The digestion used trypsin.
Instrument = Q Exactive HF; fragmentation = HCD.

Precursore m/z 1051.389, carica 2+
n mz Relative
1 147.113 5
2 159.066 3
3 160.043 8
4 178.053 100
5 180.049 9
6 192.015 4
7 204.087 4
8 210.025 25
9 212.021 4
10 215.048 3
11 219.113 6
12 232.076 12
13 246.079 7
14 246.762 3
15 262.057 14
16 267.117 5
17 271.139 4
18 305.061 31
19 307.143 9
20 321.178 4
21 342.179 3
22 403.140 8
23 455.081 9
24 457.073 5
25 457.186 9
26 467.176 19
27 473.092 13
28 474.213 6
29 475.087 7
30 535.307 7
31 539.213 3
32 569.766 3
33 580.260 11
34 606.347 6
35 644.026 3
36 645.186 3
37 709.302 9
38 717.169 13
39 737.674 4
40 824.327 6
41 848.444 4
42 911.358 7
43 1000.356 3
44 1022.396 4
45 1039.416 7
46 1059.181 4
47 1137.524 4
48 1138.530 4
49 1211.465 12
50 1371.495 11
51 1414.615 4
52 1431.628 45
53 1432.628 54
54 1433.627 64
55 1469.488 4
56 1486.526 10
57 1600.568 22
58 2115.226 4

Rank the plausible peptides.
AC(cam)NGVNDC(cam)GDQSDELC(cam)C(cam)K (secure, 99%)

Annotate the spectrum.
y1 = 147.11; y2 = 307.14; y3 = 467.18; y4 = 580.26; y5 = 709.30; y6 = 824.33; y7 = 911.36; y8 = 1039.42; y10 = 1211.47; y11 = 1371.50; y12 = 1486.53; y13 = 1600.57; b2 = 232.08; b4 = 403.14; y8-NH3 = 1022.40; y12-NH3 = 1469.49; internal NGV = 271.14